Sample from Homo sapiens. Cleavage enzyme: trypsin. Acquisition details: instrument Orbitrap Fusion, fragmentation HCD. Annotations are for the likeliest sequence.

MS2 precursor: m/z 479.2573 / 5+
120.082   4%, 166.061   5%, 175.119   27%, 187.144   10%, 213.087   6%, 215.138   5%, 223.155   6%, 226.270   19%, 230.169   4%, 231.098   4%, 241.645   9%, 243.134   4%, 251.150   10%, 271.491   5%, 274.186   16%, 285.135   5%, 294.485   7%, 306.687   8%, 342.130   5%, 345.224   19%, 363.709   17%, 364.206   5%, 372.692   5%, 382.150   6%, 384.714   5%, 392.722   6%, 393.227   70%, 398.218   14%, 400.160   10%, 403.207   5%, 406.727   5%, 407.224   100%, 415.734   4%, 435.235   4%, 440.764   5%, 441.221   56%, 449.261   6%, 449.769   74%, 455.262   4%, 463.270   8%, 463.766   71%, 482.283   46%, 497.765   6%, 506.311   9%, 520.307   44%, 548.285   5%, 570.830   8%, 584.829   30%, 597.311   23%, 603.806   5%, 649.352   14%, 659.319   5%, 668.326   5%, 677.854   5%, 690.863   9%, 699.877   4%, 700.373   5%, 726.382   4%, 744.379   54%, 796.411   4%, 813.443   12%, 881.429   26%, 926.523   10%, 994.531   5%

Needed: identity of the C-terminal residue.
Arginine, i.e. R.

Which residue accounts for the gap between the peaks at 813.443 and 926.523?
Gap: 113.080 | Match: leucine or isoleucine (L/I) | Residue mass: 113.084

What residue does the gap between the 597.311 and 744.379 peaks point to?
The observed gap, 147.068, agrees with the residue mass of phenylalanine (F), 147.068.

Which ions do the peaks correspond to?
120.082,imm(F)
175.119,y1
187.144,int(TL-28)
213.087,int(ET-18)
215.138,int(TL)
223.155,int(LH-28)
230.169,tag ion
231.098,int(ET)
241.645,y4^2
243.134,int(LE)
251.150,int(LH)
274.186,y2
285.135,int(HF)
294.485,y7^3
306.687,b3^2
345.224,y3
363.709,b4^2
372.692,y6^2
398.218,b5-18^2
400.160,int(HFD)
407.224,b5^2
441.221,y7^2
463.766,b6^2
482.283,y4
497.765,y8^2
520.307,b7^2
548.285,y9^2
584.829,b8^2
597.311,y5
603.806,y10-18^2
649.352,b9^2
668.326,y11-18^2
690.863,b10-18^2
699.877,b10^2
700.373,b10^2+i
744.379,y6
796.411,b5-17
813.443,b5
881.429,y7
926.523,b6
994.531,y8

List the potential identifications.
[+229.1629]-RPENSLLEETLHFDHAVR
Posterior probability: 0.99

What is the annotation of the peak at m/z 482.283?
Assignment for m/z 482.283: y4, i.e. the last 4 residues (HAVR), charge 1+.